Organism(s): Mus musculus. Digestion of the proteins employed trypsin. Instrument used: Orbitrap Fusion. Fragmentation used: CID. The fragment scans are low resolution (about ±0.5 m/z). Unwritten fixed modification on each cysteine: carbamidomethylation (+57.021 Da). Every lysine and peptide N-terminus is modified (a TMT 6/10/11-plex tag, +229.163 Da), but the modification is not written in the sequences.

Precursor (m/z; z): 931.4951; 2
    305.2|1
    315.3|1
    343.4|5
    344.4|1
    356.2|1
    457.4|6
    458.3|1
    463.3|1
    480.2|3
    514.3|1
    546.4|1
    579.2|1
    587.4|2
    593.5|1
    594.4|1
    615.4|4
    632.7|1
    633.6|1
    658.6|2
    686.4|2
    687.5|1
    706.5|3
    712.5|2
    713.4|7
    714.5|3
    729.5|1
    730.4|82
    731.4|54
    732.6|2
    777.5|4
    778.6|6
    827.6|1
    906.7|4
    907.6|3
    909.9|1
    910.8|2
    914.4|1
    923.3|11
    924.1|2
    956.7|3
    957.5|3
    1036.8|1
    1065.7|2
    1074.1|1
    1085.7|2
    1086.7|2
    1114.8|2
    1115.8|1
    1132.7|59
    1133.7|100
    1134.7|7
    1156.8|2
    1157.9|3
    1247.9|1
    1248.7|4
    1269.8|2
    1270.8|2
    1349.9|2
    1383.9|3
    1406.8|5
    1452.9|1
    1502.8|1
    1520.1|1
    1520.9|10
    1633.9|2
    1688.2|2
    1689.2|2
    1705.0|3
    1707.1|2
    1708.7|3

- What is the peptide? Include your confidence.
  1) LNGTDPEEAILSAFR [firm, 99%]

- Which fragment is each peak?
  b1 = 343.4, b2 = 457.4, b2+i = 458.3, y4 = 480.2, b4 = 615.4, y6 = 706.5, b5-H2O = 712.5, b5-NH3 = 713.4, b5-NH3+i = 714.5, b5 = 730.4, y7 = 777.5, y8 = 906.7, b7 = 956.7, b8 = 1085.7, y10-H2O = 1114.8, y10-H2O+i = 1115.8, y10 = 1132.7